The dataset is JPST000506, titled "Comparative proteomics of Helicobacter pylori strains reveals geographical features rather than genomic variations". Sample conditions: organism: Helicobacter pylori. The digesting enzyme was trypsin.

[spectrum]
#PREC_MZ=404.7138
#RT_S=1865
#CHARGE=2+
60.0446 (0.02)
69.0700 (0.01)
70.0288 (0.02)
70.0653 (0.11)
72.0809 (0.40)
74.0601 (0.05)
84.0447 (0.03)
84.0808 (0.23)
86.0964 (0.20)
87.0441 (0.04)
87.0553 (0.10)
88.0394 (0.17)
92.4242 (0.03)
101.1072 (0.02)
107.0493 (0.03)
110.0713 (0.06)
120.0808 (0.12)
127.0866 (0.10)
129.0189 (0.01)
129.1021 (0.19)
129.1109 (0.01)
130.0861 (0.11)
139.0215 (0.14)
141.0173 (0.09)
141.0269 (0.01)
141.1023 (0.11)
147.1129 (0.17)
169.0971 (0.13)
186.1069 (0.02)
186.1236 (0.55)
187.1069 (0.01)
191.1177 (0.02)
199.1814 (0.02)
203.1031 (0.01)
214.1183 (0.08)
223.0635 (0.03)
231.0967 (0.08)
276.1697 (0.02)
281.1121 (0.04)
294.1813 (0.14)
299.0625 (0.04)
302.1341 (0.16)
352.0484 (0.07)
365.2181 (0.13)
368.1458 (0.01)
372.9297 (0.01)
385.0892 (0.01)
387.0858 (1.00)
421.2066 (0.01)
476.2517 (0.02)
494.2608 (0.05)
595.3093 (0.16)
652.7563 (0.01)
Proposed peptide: NVTEAFK
Assignment confidence: 99%
Modifications: none; Elemental formula: C36H57N9O12; Precursor mass error: +0.5 ppm; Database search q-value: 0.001; Precursor neutral mass: 807.413 Da
Identified fragments:
| m/z | ion |
|---|---|
| 72.0809 | immonium V |
| 74.0601 | immonium T |
| 84.0447 | immonium E-H2O |
| 84.0808 | immonium K-NH3 |
| 87.0553 | a1 |
| 101.1072 | immonium K |
| 120.0808 | immonium F |
| 129.1021 | y1-H2O |
| 130.0861 | y1-NH3 |
| 147.1129 | y1 |
| 186.1236 | a2 |
| 214.1183 | b2 |
| 276.1697 | y2-H2O |
| 294.1813 | y2 |
| 302.1341 | int TEA |
| 365.2181 | y3 |
| 476.2517 | y4-H2O |
| 494.2608 | y4 |
| 595.3093 | y5 |